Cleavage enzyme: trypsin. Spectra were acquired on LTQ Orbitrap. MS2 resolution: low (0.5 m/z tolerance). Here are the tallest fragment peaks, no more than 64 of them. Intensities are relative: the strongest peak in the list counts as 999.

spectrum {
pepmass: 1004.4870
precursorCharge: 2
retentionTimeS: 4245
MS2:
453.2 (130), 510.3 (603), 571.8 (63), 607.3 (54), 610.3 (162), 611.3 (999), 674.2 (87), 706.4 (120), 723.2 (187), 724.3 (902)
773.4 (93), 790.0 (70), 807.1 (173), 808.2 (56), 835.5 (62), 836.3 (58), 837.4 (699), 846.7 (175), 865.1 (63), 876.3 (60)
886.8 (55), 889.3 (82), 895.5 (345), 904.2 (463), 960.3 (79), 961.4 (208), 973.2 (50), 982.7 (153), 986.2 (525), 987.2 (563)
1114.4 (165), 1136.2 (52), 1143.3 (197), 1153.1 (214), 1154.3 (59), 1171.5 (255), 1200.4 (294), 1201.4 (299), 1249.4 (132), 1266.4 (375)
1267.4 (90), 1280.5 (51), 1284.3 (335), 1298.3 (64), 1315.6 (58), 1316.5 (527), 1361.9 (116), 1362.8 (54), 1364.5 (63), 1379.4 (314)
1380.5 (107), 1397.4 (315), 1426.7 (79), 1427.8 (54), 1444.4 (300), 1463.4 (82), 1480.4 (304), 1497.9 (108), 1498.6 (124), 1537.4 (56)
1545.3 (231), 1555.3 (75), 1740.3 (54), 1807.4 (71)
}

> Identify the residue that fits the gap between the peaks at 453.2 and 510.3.
The observed gap, 57.1, agrees with the residue mass of glycine (G), 57.0.

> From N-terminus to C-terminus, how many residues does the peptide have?
Number of residues: 18.

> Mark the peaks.
453.2: y4+, 510.3: y5+ +G, 611.3: y6+ +T, 724.3: y7+ +L, 837.4: y8+ +L, 1114.4: y10+ +NY, 1201.4: y11+ +S, 1316.5: y12+ +D, 1444.4: y13+ +Q, 723.2: y13++, 1545.3: y14+ +T, 773.4: y14++, 846.7: y15++ +F, 904.2: y16++ +D, 807.1: b7+, 1171.5: b10+ +SNY, 1284.3: b11+ +L, 1397.4: b12+ +L, 1498.6: b13+ +T, 1298.3: y12-H2O+, 1426.7: y13-H2O+, 674.2: b6-H2O+, 790.0: b7-NH3+, 876.3: b8-H2O+, 1153.1: b10-H2O+, 1266.4: b11-H2O+, 1379.4: b12-H2O+, 1537.4: b14-H2O+, 1143.3: a10+, 808.2: b7+ iso1, 1427.8: y13-H2O+ iso1

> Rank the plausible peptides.
TVDFTQDSNYLLTGGQDK(+6.02)
Estimated confidence: 0.99